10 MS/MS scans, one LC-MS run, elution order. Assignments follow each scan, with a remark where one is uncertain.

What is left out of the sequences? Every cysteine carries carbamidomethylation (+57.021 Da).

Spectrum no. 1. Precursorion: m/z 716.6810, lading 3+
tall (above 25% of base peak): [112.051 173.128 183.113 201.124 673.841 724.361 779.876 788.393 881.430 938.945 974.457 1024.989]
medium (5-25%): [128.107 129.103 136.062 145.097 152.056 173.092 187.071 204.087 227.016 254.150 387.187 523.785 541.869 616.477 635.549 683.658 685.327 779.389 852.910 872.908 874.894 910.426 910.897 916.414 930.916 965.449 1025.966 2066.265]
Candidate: VTADGEQTGQDAERTNTRAK
Estimated probability: 0.90
Marked peaks: 523.79 y9^2+, 673.84 y12^2+, 724.36 y13^2+, 788.39 y14^2+, 852.91 y15^2+, 881.43 y16^2+, 938.95 y17^2+, 974.46 y18^2+, 1024.99 y19^2+, 683.66 y19^3+, 201.12 b2, 387.19 b4, 129.10 y1-H2O, 779.39 y14-H2O^2+, 779.88 y14-NH3^2+, 872.91 y16-NH3^2+, 965.45 y18-H2O^2+, 183.11 b2-H2O, 254.15 b3-H2O, 173.13 a2, 145.10 int. TA-CO, 173.09 int. TA, 187.07 int. AD

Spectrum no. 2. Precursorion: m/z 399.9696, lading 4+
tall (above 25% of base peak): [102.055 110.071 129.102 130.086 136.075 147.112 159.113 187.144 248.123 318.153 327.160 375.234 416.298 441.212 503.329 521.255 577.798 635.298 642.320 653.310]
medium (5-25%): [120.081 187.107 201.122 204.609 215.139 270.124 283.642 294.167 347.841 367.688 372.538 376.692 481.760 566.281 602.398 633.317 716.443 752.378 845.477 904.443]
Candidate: RHNSASVENVSLRK
Estimated probability: 0.99
Marked peaks: 147.11 y1, 416.30 y3, 503.33 y4, 602.40 y5, 716.44 y6, 845.48 y7, 294.17 b2, 204.61 b3^2+, 248.12 b4^2+, 566.28 b5, 283.64 b5^2+, 653.31 b6, 327.16 b6^2+, 752.38 b7, 376.69 b7^2+, 441.21 b8^2+, 129.10 y1-H2O, 130.09 y1-NH3, 635.30 b6-H2O, 318.15 b6-H2O^2+, 367.69 b7-H2O^2+, 159.11 int. SV-CO, 187.11 int. SV, 201.12 int. SL, 102.06 imm. E, 110.07 imm. H

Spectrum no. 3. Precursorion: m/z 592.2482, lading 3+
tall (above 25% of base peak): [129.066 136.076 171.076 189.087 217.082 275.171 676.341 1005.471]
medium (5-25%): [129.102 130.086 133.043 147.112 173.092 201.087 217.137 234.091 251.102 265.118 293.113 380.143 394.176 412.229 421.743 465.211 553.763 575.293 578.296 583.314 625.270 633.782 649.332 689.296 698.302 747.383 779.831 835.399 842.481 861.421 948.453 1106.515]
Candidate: TDYECTGSNATYHGAK
Estimated probability: 0.99
Marked peaks: 147.11 y1, 275.17 y3, 412.23 y4, 575.29 y5, 676.34 y6, 747.38 y7, 861.42 y8, 948.45 y9, 1005.47 y10, 1106.52 y11, 553.76 y11^2+, 633.78 y12^2+, 698.30 y13^2+, 779.83 y14^2+, 217.08 b2, 380.14 b3, 129.10 y1-H2O, 130.09 y1-NH3, 625.27 y12-NH3^2+, 689.30 y13-H2O^2+, 189.09 a2, 129.07 int. GA, 173.09 int. AT, 265.12 int. TY, 293.11 int. YE, 133.04 imm. C(cam), 136.08 imm. Y
Looks chimeric with: AEM(ox)DAAIASCK [z=2] - 201.09 b2, 394.18 y3, 465.21 y4, 578.30 y5, 649.33 y6, 835.40 y8

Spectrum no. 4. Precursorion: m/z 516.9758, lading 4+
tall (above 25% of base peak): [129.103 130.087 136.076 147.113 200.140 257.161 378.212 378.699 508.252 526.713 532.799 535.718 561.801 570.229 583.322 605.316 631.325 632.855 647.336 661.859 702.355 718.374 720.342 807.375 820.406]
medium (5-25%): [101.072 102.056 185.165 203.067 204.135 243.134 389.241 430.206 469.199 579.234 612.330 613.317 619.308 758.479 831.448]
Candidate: ESGRSHWDDSTSDSELEK
Estimated probability: 0.90
Marked peaks: 147.11 y1, 389.24 y3, 605.32 y5, 720.34 y6, 807.38 y7, 430.21 b4, 535.72 b9^2+, 579.23 b10^2+, 129.10 y1-H2O, 130.09 y1-NH3, 469.20 b8-H2O^2+, 526.71 b9-H2O^2+, 570.23 b10-H2O^2+, 102.06 a1

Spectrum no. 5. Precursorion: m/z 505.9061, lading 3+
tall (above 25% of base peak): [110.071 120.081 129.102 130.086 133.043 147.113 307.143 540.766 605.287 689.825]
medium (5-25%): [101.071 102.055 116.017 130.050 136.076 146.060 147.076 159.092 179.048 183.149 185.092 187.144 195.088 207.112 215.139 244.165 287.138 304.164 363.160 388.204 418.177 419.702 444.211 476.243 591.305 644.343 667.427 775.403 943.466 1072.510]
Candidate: HGCVRDLLEECK
Estimated probability: 0.99
Marked peaks: 147.11 y1, 307.14 y2, 689.83 y11^2+, 195.09 b2, 363.16 b6^2+, 419.70 b7^2+, 476.24 b8^2+, 540.77 b9^2+, 605.29 b10^2+, 129.10 y1-H2O, 130.09 y1-NH3, 418.18 y3-H2O, 102.06 imm. E, 110.07 imm. H, 133.04 imm. C(cam)

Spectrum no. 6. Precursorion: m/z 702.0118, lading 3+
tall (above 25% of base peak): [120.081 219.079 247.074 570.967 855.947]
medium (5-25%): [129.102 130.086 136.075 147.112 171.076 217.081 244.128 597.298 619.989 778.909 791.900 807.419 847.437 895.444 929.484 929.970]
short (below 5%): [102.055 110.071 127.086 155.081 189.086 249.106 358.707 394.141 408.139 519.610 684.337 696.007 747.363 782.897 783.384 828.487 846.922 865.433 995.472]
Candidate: DMFPGPYPRTPEERAAAAK
Estimated probability: 0.90
Marked peaks: 147.11 y1, 358.71 y7^2+, 778.91 y14^2+, 807.42 y15^2+, 855.95 y16^2+, 570.97 y16^3+, 929.48 y17^2+, 619.99 y17^3+, 247.07 b2, 394.14 b3, 129.10 y1-H2O, 130.09 y1-NH3, 847.44 y16-NH3^2+, 219.08 a2, 696.01 precursor-H2O^3+, 127.09 int. PG-CO, 155.08 int. PG, 102.06 imm. E, 120.08 imm. F, 136.08 imm. Y

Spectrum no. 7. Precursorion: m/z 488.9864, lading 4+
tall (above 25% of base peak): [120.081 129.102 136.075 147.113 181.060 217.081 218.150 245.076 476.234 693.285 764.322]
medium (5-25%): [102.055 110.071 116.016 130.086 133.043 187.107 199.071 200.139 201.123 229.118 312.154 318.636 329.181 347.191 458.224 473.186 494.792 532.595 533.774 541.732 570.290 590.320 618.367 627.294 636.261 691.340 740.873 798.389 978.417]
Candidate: DEIDVKFKDVAGCEEAK
Estimated probability: 0.99
Marked peaks: 147.11 y1, 218.15 y2, 347.19 y3, 476.23 y4, 636.26 y5, 318.64 y5^2+, 693.29 y6, 764.32 y7, 978.42 y9, 627.29 y11^2+, 691.34 y12^2+, 740.87 y13^2+, 798.39 y14^2+, 532.60 y14^3+, 570.29 y15^3+, 245.08 b2, 473.19 b4, 129.10 y1-H2O, 130.09 y1-NH3, 200.14 y2-H2O, 201.12 y2-NH3, 329.18 y3-H2O, 458.22 y4-H2O, 217.08 a2, 229.12 int. ID, 102.06 imm. E, 120.08 imm. F, 133.04 imm. C(cam)

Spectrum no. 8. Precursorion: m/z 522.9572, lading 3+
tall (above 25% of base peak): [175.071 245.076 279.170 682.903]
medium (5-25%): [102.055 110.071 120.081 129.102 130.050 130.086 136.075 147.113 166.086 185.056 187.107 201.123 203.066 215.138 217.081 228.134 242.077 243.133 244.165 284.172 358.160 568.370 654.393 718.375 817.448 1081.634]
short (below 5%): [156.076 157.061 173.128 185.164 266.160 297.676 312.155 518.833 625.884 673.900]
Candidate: DSGGDVTRIGLIVHK
Estimated probability: 0.99
Marked peaks: 147.11 y1, 284.17 y2, 518.83 y9^2+, 568.37 y10^2+, 625.88 y11^2+, 654.39 y12^2+, 682.90 y13^2+, 203.07 b2, 129.10 y1-H2O, 130.09 y1-NH3, 266.16 y2-H2O, 673.90 y13-H2O^2+, 185.06 b2-H2O, 242.08 b3-H2O, 175.07 a2, 110.07 imm. H

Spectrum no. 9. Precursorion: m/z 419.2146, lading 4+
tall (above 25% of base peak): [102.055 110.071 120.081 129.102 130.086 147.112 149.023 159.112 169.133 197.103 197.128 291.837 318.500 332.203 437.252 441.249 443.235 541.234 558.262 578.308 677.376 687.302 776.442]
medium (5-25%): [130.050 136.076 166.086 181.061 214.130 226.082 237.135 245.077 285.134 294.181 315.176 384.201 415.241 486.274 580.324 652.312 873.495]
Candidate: TTQTSNAPDVNDAIVK
Estimated probability: 0.60
Marked peaks: 147.11 y1, 578.31 y11^2+, 129.10 y1-H2O, 130.09 y1-NH3, 687.30 b7-NH3

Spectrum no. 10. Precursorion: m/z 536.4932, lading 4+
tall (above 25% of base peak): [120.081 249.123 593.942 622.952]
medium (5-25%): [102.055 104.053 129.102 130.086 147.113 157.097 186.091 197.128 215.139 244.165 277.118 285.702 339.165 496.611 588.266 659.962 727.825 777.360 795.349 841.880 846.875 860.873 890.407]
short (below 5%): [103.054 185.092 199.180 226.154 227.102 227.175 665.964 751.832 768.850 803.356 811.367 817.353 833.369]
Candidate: FESPEVAERACRMMNGMK
Estimated probability: 0.90
Marked peaks: 147.11 y1, 727.83 y12^2+, 777.36 y13^2+, 841.88 y14^2+, 890.41 y15^2+, 593.94 y15^3+, 622.95 y16^3+, 665.96 y17^3+, 277.12 b2, 129.10 y1-H2O, 130.09 y1-NH3, 768.85 y13-NH3^2+, 833.37 y14-NH3^2+, 249.12 a2, 157.10 int. SP-CO, 185.09 int. SP, 227.10 int. PE, 102.06 imm. E, 104.05 imm. M, 120.08 imm. F

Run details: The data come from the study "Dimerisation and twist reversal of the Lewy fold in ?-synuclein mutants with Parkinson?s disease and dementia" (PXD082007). Organism(s): Homo sapiens. Sample details: material: brain; extract: sarkosyl-insoluble fraction; method: label-free LC-MS/MS, Q Exactive Plus. The peptides come from proteins digested with trypsin. Fragmentation | HCD.